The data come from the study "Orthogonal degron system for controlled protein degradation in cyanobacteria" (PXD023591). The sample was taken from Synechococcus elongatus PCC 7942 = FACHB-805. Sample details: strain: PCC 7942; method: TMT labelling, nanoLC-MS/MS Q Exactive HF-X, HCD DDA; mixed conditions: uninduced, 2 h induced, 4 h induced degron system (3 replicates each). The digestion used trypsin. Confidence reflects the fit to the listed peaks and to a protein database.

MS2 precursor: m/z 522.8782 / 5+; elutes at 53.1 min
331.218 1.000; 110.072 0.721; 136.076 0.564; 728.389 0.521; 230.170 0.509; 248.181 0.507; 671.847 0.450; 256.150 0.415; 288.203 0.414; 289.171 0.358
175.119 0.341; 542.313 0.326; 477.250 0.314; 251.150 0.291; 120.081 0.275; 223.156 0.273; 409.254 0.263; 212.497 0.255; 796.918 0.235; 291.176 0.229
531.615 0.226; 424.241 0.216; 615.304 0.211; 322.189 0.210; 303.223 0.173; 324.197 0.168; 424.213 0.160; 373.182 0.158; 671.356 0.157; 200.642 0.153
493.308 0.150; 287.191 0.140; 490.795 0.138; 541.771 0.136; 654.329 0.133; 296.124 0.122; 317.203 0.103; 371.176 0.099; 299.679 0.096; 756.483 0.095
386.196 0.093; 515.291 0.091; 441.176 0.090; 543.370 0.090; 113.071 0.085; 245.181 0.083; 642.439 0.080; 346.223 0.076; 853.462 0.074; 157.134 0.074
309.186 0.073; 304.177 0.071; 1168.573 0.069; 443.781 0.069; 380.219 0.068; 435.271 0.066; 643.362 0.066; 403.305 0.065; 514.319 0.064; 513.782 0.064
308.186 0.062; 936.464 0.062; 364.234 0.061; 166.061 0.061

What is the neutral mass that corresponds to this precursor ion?
Computed: 2609.355 Da. Method: (m/z − 1.00728) × 5.

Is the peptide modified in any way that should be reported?
Yes (a TMT 6/10/11-plex tag on the N-terminus).

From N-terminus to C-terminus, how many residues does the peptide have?
Number of residues: 20.

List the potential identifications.
[TMT6plex]-TPNEYAIHLLFEGGHREEIR (99%)

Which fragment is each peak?
331.22 [b1+], 110.07 [H immonium], 136.08 [Y immonium], 728.39 [y12++], 230.17 [cleaved tag], 671.85 [y11++], 288.20 [y2+], 175.12 [y1+], 542.31 [b3+], 477.25 [y8++], 251.15 [int. IH], 120.08 [F immonium], 223.16 [int. IH-CO], 796.92 [y13++], 531.62 [y13+++], 615.30 [y10++], 322.19 [int. AIH], 303.22 [a1+], 671.36 [b4+], 541.77 [y9++], 654.33 [b4-NH3+], 853.46 [y14++], 435.27 [int. AIHL], 643.36 [a4+], 514.32 [a3+], 936.46 [y8-NH3+], 364.23 [int. IHL]